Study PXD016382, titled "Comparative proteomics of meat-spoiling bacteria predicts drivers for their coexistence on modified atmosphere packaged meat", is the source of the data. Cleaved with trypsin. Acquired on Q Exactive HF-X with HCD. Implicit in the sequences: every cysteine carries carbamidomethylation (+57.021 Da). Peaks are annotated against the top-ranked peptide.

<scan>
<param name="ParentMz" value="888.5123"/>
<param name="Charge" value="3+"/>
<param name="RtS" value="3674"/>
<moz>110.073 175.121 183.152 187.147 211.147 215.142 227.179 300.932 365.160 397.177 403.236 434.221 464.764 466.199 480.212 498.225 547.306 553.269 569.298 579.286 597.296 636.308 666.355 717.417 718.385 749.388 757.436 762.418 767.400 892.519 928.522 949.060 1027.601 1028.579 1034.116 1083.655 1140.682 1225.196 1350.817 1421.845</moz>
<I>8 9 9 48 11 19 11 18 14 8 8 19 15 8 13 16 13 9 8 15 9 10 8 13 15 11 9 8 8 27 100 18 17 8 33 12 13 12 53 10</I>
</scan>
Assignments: 175.12: y1 | 403.24: y3 | 718.39: y6 | 928.52: y8 | 464.76: y8 2+ | 1027.60: y9 | 1140.68: y10 | 1350.82: y12 | 1421.85: y13 | 892.52: y16 2+ | 949.06: y17 2+ | 1034.12: y19 2+ | 1083.66: y20 2+ | 1225.20: y23 2+ | 215.14: b2 | 498.23: b5 | 597.30: b6 | 767.40: b8 | 762.42: b15 2+ | 480.21: b5-H2O | 579.29: b6-H2O | 636.31: b7-H2O | 749.39: b8-H2O | 187.15: a2 | 569.30: a6 | 183.15: internal LP-CO | 211.15: internal LP | 227.18: internal IL | 397.18: internal LD(-h2o)GE | 434.22: internal PQHA | 110.07: immonium H
What it could be:
#1 TLD(-h2o)GEVGILPQHAPIIVPLSIDEVR 0.60
#2 TLDGE(-h2o)VGILPQHAPIIVPLSIDEVR 0.30
Taxon: Carnobacterium divergens